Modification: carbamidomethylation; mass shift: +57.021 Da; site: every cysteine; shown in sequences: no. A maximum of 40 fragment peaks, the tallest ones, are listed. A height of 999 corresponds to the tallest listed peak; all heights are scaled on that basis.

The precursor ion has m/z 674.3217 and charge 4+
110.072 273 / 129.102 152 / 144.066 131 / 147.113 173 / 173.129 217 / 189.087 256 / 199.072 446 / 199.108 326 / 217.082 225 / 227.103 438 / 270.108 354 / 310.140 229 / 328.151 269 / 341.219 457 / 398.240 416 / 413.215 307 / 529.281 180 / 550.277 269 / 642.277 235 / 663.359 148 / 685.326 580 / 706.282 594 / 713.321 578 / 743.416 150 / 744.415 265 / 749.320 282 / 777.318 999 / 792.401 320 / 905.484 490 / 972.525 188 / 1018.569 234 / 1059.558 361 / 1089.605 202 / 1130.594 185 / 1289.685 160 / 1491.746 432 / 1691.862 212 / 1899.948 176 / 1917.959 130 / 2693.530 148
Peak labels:
147.11,y1 +K
413.22,y3 +HE
550.28,y4 +H
663.36,y5 +L
792.40,y6 +E
905.48,y7 +L
1018.57,y8 +L
1089.61,y9 +A
1289.69,y11 +AE
1491.75,y13 +SD
1691.86,y15 +TV
1917.96,y17 +PE
706.28,b6
777.32,b7 +A
129.10,y1-H2O
1899.95,y17-H2O
713.32,b7-CH4SO
749.32,a7
199.11,PE-CO internal
227.10,PE internal
310.14,PET-H2O internal
328.15,PET internal
110.07,H immonium
Hits: {"RM[Oxidation]DETGAPETVSDAEALLELHHEK": "99%"}
Share of listed intensity explained: 61%
Bond coverage: 13 of 23
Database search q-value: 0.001
Measured neutral mass: 2693.258 Da
Order taken from the database: R1-G6, P8-E9, T10-V11, S12-D13, A14-E15, H22-E23

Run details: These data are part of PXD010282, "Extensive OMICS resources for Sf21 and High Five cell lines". Species listed for the study: Spodoptera frugiperda and Trichoplusia ni. Sample conditions: strain: Sf21; material: cells; extract: tryptic peptides, high pH reversed-phase prefractionated; method: MaxQuant Andromeda peak list, HCD FTMS. Enzyme: trypsin. Note that fragments of known charge are reported as if singly charged.